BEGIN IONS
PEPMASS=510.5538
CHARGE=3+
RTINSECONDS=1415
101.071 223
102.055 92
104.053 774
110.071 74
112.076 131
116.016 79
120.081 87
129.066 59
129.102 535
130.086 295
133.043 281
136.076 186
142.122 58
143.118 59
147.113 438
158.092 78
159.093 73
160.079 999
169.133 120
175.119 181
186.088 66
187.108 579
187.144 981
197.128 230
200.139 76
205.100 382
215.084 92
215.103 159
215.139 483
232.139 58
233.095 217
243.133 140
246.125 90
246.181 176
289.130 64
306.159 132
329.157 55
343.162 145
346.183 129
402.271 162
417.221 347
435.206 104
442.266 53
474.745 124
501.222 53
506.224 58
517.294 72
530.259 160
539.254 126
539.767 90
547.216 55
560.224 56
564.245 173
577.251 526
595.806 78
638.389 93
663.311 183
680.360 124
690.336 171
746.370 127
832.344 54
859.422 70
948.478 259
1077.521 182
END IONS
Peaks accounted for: y1 (175.119), y2 (232.139), y3 (346.183), y4 (417.221), y5 (577.251), y5^2 (289.130), y6 (690.336), b2 (215.103), b3 (343.162), b4 (506.224), y1-NH3 (158.092), y3-NH3 (329.157), y5-NH3 (560.224), a2 (187.108), imm(Q) (101.071), imm(C(cam)) (133.043), imm(Y) (136.076)
Sequences that fit: {"DVQYSSC(cam)LC(cam)ANGR": 0.99}
Precursor error: -0.2 ppm | Bonds covered: 9 of 12 | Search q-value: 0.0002 | Observed mass: 1528.640 Da

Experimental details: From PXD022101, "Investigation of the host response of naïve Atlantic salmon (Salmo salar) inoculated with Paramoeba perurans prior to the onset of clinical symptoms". The sample was prepared from Salmo salar. For digestion, trypsin was used. Fragment spectra were generated by HCD and measured on Q Exactive.